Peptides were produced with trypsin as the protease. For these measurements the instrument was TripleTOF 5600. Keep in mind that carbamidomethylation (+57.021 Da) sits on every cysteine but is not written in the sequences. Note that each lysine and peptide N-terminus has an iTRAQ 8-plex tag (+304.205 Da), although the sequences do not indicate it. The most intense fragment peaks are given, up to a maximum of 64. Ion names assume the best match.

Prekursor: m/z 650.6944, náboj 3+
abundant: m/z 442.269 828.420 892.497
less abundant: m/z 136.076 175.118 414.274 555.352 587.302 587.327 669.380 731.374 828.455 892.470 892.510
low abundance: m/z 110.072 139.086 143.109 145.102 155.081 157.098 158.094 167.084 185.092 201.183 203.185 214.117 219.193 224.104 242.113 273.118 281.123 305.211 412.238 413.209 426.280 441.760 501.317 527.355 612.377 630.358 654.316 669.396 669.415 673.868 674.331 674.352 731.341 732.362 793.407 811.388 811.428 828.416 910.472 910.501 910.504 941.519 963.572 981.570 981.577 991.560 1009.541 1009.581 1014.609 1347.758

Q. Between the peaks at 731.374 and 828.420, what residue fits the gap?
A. The gap amounts to 97.046; the matching residue is proline (P) at residue mass 97.053.

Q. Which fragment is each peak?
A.
828.420  y8
892.497  b7-H2O
442.269  b1
175.118  y1
731.374  y7
555.352  b2
414.274  a1
242.113  int. PGS
155.081  int. GP
669.396  b4
412.238  b6^2
991.560  b8-H2O
612.377  b3
1009.581  b8
224.104  int. PGS-H2O
110.072  H immonium
305.211  intact tag
185.092  int. SP
910.504  b7
674.352  y6
941.519  y9
157.098  int. SP-CO
981.577  a8
811.388  y8-NH3
527.355  a2
158.094  y1-NH3
273.118  y2-NH3

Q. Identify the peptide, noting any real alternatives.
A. HLGGPGSVIPGSPSLDR
Confidence in the match: confident, 99%
Other possibilities: none

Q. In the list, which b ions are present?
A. b1, b2, b3, b4, b6, b7 and b8.

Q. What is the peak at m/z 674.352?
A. The signal at m/z 674.352 corresponds to y6, namely the last 6 residues (SPSLDR), charge 1+.

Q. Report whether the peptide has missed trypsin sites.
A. No missed sites.